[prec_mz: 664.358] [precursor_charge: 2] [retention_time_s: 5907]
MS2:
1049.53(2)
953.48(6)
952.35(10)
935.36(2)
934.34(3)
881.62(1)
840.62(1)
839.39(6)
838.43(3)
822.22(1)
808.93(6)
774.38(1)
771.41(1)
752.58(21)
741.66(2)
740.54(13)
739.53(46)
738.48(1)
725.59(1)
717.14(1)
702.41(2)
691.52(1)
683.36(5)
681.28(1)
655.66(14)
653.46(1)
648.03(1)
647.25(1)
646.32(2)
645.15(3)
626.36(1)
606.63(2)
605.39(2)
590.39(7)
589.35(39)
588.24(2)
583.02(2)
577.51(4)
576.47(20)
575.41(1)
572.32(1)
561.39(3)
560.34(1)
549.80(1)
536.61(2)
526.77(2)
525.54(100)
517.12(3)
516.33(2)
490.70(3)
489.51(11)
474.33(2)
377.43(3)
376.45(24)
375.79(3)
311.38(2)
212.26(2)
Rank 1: YDPNVYSIK(tmt)
Match confidence: 99%
Mods: a TMT 6/10/11-plex tag on K9; Molecular formula: C59[13C]4H95N12[15N]O18; Calculated monoisotopic mass: 1326.7023 Da; Bonds covered: 6 of 8; Taxon: Mus musculus; Neutral mass: 1326.701 Da; Stretches of unproven order: Y1-D2, P3-N4
Peak annotations: 376.45 [y1] | 377.43 [y1 isotope] | 489.51 [y2] | 490.70 [y2 isotope] | 525.54 [y7++] | 561.39 [a5] | 576.47 [y3] | 577.51 [y3 isotope] | 589.35 [b5] | 590.39 [b5 isotope] | 655.66 [prec-H2O++] | 739.53 [y4] | 740.54 [y4 isotope] | 752.58 [b6] | 838.43 [y5] | 839.39 [b7] | 952.35 [b8 or y6]

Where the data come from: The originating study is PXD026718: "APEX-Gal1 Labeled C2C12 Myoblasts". The sample under study is from Mus musculus. The study looks for cell-surface interaction partners of the glycan binding protein galectin-1 in mouse myoblasts, since these interactions influence myogenic differentiation. A proximity labeling (APEX) galectin-1 construct biotinylated nearby proteins, which were enriched on streptavidin and quantified by TMT-multiplexed LC-MS/MS. Recorded for this sample: strain: C2C12; material: myoblast cells; treatment: APEX-galectin-1 proximity labeling; extract: streptavidin enrichment of biotinylated proteins. The protease here was trypsin. Instrument: Orbitrap Fusion (fragmentation by CID). Fragment m/z values are accurate only to about 0.5.